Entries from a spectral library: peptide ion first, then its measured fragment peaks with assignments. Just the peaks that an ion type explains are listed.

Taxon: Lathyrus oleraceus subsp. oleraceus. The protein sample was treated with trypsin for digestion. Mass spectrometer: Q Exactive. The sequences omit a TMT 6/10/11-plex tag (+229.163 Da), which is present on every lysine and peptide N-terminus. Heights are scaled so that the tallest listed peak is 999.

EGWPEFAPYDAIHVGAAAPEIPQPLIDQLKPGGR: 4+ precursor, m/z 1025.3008
<peaks>
    110.07 ; intensité 892 imm. H
    120.08 ; intensité 201 imm. F
    175.12 ; intensité 95 y1
    183.15 ; intensité 75 int IP-CO
    199.11 ; intensité 106 int PE-CO
    209.14 ; intensité 136 int HV-CO
    211.14 ; intensité 95 int IP
    226.12 ; intensité 289 int PQ
    227.10 ; intensité 461 int PE
    230.17 ; intensité 606 cleaved tag
    237.13 ; intensité 95 int HV
    298.14 ; intensité 96 int APE
    340.19 ; intensité 228 int PEI
    359.21 ; intensité 93 b1
    376.15 ; intensité 629 int PYD
    386.21 ; intensité 336 y4
    416.23 ; intensité 243 b2
    447.19 ; intensité 235 int APYD
    574.32 ; intensité 370 a3
    602.31 ; intensité 576 b3
    714.43 ; intensité 67 int DQLK
    828.41 ; intensité 505 b5
    921.45 ; intensité 69 b14^2
    947.48 ; intensité 77 a6
    975.48 ; intensité 253 b6
    976.47 ; intensité 125 b16-H2O^2
    984.62 ; intensité 392 y7
    994.09 ; intensité 85 y16^2
    1018.52 ; intensité 106 a7
    1046.52 ; intensité 980 b7
    1099.64 ; intensité 137 y8
    1421.67 ; intensité 86 b10
    1422.86 ; intensité 859 y11
    1492.69 ; intensité 174 b11
    1605.79 ; intensité 250 b12
    1647.97 ; intensité 999 y13
    1742.83 ; intensité 216 b13
    2041.01 ; intensité 253 b17
</peaks>
Confidence: 99%

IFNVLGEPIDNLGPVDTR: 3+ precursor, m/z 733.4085
<peaks>
    112.09 ; intensité 28 imm. R-NH3
    120.08 ; intensité 87 imm. F
    155.08 ; intensité 48 int GP
    158.09 ; intensité 39 y1-NH3
    171.11 ; intensité 31 int LG
    175.12 ; intensité 142 y1
    183.15 ; intensité 314 int PI-CO
    187.07 ; intensité 63 int GE
    211.14 ; intensité 86 int PI
    230.08 ; intensité 26 int DN
    230.17 ; intensité 264 cleaved tag
    259.14 ; intensité 31 y2-NH3
    262.12 ; intensité 25 int FN
    276.17 ; intensité 904 y2
    312.15 ; intensité 48 int PVD
    315.26 ; intensité 127 a1
    326.17 ; intensité 152 int PID
    343.16 ; intensité 32 int IDN
    343.25 ; intensité 259 b1
    374.17 ; intensité 33 y3-NH3
    391.19 ; intensité 33 y3
    440.21 ; intensité 86 int PIDN
    462.33 ; intensité 24 a2
    490.32 ; intensité 248 b2
    553.30 ; intensité 30 int PIDNL
    570.29 ; intensité 32 y5-NH3
    576.37 ; intensité 122 a3
    587.31 ; intensité 110 y5
    604.37 ; intensité 999 b3
    627.31 ; intensité 66 y6-NH3
    644.34 ; intensité 397 y6
    675.44 ; intensité 289 a4
    703.43 ; intensité 729 b4
    757.42 ; intensité 82 y7
    788.52 ; intensité 36 a5
    816.52 ; intensité 202 b5
    854.44 ; intensité 49 y8-NH3
    871.46 ; intensité 183 y8
    873.54 ; intensité 276 b6
    969.47 ; intensité 46 y9-NH3
    974.59 ; intensité 84 a7
    986.49 ; intensité 154 y9
    1002.58 ; intensité 269 b7
    1099.58 ; intensité 27 y10
    1196.62 ; intensité 61 y11
</peaks>
Confidence: 99%

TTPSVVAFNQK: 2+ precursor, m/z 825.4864
<peaks>
    230.17 ; intensité 999 cleaved tag
    266.15 ; intensité 71 int PSV-H2O
    284.16 ; intensité 80 int PSV
    303.22 ; intensité 213 a1
    331.22 ; intensité 465 b1
    376.28 ; intensité 272 y1
    383.23 ; intensité 36 int PSVV
    404.27 ; intensité 207 a2
    414.25 ; intensité 93 b2-H2O
    432.27 ; intensité 382 b2
    487.31 ; intensité 36 y2-NH3
    504.33 ; intensité 177 y2
    588.36 ; intensité 76 a4
    598.34 ; intensité 45 b4-H2O
    601.35 ; intensité 47 y3-NH3
    616.35 ; intensité 231 b4
    618.38 ; intensité 231 y3
    687.42 ; intensité 240 a5
    697.41 ; intensité 41 b5-H2O
    715.42 ; intensité 299 b5
    748.42 ; intensité 35 y4-NH3
    765.44 ; intensité 234 y4
    786.49 ; intensité 40 a6
    814.49 ; intensité 214 b6
    819.46 ; intensité 36 y5-NH3
    836.48 ; intensité 293 y5
    885.52 ; intensité 175 b7
    935.55 ; intensité 97 y6
    1034.62 ; intensité 38 y7
    1121.66 ; intensité 35 y8
    1146.63 ; intensité 32 b9
    1201.69 ; intensité 32 y9-NH3
    1218.71 ; intensité 207 y9
    1302.72 ; intensité 38 y10-NH3
    1319.76 ; intensité 68 y10
    1649.96 ; intensité 283 p
</peaks>
Confidence: 99%

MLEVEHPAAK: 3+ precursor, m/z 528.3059
<peaks>
    110.07 ; intensité 819 imm. H
    141.10 ; intensité 127 int PA-CO
    169.10 ; intensité 80 int PA
    230.17 ; intensité 539 cleaved tag
    235.12 ; intensité 38 int HP
    243.13 ; intensité 22 int LE
    249.10 ; intensité 32 int EH-H2O
    267.11 ; intensité 43 int EH
    333.22 ; intensité 79 a1
    361.21 ; intensité 264 b1
    376.28 ; intensité 368 y1
    446.30 ; intensité 50 a2
    447.31 ; intensité 406 y2
    474.29 ; intensité 210 b2
    500.34 ; intensité 24 y3-H2O
    518.35 ; intensité 473 y3
    575.34 ; intensité 134 a3
    603.34 ; intensité 999 b3
    615.40 ; intensité 600 y4
    674.41 ; intensité 91 a4
    702.41 ; intensité 387 b4
    803.45 ; intensité 128 a5
    831.45 ; intensité 491 b5
</peaks>
Confidence: 99%

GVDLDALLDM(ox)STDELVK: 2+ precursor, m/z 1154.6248
<peaks>
    229.12 ; intensité 21 int DL
    230.17 ; intensité 537 cleaved tag
    245.08 ; intensité 23 int DE
    259.20 ; intensité 39 a1
    287.19 ; intensité 207 b1
    300.16 ; intensité 27 int LDA
    304.11 ; intensité 17 int STD
    346.12 ; intensité 17 int TDE
    358.27 ; intensité 206 a2
    376.28 ; intensité 535 y1
    386.26 ; intensité 147 b2
    413.24 ; intensité 17 int LDAL
    475.34 ; intensité 199 y2
    501.29 ; intensité 878 b3
    586.38 ; intensité 45 a4
    588.43 ; intensité 132 y3
    614.37 ; intensité 121 b4
    699.46 ; intensité 71 y4-H2O
    701.41 ; intensité 54 a5
    711.39 ; intensité 22 b5-H2O
    717.47 ; intensité 255 y4
    729.40 ; intensité 999 b5
    772.44 ; intensité 73 a6
    800.43 ; intensité 472 b6
    832.50 ; intensité 95 y5
    885.52 ; intensité 97 a7
    913.52 ; intensité 298 b7
    933.55 ; intensité 57 y6
    1020.58 ; intensité 114 y7
    1026.61 ; intensité 61 b8
    1103.62 ; intensité 117 y8-CH4SO
    1141.63 ; intensité 226 b9
    1331.73 ; intensité 37 y10-CH4SO
</peaks>
Confidence: 99%